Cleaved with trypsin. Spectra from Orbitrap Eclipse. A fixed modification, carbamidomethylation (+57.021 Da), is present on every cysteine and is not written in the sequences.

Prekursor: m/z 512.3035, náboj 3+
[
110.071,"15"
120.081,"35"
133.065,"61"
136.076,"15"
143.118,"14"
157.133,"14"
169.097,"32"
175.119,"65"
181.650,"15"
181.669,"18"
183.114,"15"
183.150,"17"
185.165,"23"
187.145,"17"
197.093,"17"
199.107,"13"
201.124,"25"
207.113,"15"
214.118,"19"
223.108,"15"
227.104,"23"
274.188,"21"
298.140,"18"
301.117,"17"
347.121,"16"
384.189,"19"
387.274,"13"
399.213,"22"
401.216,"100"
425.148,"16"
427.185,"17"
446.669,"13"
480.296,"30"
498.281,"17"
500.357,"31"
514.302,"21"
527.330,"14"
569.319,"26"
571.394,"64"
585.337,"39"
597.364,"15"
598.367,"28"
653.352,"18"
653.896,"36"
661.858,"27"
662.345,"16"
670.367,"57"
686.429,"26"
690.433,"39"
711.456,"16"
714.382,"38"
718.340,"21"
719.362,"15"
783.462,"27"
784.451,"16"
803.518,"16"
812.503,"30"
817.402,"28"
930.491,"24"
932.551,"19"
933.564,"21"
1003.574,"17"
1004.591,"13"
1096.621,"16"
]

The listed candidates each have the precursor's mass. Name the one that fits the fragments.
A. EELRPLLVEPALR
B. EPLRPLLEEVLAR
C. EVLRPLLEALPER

Answer: C

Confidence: 0.99
Fragment matches: 175.12 y1, 201.12 a2, 384.19 y3-NH3, 401.22 y3, 480.30 b4-H2O, 514.30 y4, 585.34 y5, 597.36 y10++, 653.90 y11++, 690.43 b6-H2O, 714.38 y6, 803.52 b7-H2O, 932.55 b8-H2O, 1004.59 b9-NH3